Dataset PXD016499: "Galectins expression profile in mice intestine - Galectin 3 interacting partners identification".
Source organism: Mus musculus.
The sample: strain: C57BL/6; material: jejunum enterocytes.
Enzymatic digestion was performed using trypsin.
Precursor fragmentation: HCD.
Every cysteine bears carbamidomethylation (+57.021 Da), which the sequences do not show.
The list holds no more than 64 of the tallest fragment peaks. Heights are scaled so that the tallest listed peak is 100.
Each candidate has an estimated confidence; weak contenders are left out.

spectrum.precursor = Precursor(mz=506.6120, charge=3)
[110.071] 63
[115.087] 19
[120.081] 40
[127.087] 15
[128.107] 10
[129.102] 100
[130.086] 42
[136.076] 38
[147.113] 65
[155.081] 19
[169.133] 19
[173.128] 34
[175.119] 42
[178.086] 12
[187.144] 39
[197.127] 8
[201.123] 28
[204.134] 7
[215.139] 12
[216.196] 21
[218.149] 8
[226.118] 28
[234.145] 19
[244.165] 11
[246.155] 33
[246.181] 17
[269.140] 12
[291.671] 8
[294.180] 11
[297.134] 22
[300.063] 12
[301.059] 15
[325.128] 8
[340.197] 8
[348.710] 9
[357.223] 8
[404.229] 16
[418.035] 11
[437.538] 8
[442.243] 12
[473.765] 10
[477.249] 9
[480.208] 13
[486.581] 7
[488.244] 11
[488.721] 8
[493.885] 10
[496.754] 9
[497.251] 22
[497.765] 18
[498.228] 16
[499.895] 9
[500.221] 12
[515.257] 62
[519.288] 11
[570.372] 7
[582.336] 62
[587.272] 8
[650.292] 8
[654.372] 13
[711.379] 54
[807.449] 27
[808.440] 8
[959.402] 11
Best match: SLRPQPQPVPGDAR, confident, 99%
Mods: none; Mass error: +2.1 ppm; Explained intensity: 32%; Protein: Calpain-9 (Capn9, Q9D805); Protein's organism: Mus musculus; Precursor neutral mass: 1516.814 Da; Order not fixed by the main ion series: S1-L2, P4-Q5, P8-V9, P10-D12
Explained peaks:
[110.071] 63 "?"
[115.087] 19 "?"
[120.081] 40 "?"
[127.087] 15 "?"
[128.107] 10 "?"
[129.102] 100 "?"
[130.086] 42 "?"
[136.076] 38 "?"
[147.113] 65 "?"
[155.081] 19 "?"
[169.133] 19 "?"
[173.128] 34 "a2"
[175.119] 42 "y1"
[178.086] 12 "?"
[187.144] 39 "?"
[197.127] 8 "?"
[201.123] 28 "b2"
[204.134] 7 "?"
[215.139] 12 "?"
[216.196] 21 "?"
[218.149] 8 "?"
[226.118] 28 "?"
[234.145] 19 "?"
[244.165] 11 "?"
[246.155] 33 "y2"
[246.181] 17 "?"
[269.140] 12 "?"
[291.671] 8 "b5++"
[294.180] 11 "int(PVP)"
[297.134] 22 "?"
[300.063] 12 "?"
[301.059] 15 "?"
[325.128] 8 "?"
[340.197] 8 "b6++"
[348.710] 9 "?"
[357.223] 8 "b3"
[404.229] 16 "b7++"
[418.035] 11 "?"
[437.538] 8 "?"
[442.243] 12 "?"
[473.765] 10 "?"
[477.249] 9 "?"
[480.208] 13 "?"
[486.581] 7 "?"
[488.244] 11 "?"
[488.721] 8 "?"
[493.885] 10 "?"
[496.754] 9 "?"
[497.251] 22 "y5-H2O"
[497.765] 18 "?"
[498.228] 16 "y5-NH3"
[499.895] 9 "?"
[500.221] 12 "?"
[515.257] 62 "y5"
[519.288] 11 "?"
[570.372] 7 "?"
[582.336] 62 "b5"
[587.272] 8 "?"
[650.292] 8 "?"
[654.372] 13 "?"
[711.379] 54 "y7"
[807.449] 27 "b7"
[808.440] 8 "?"
[959.402] 11 "?"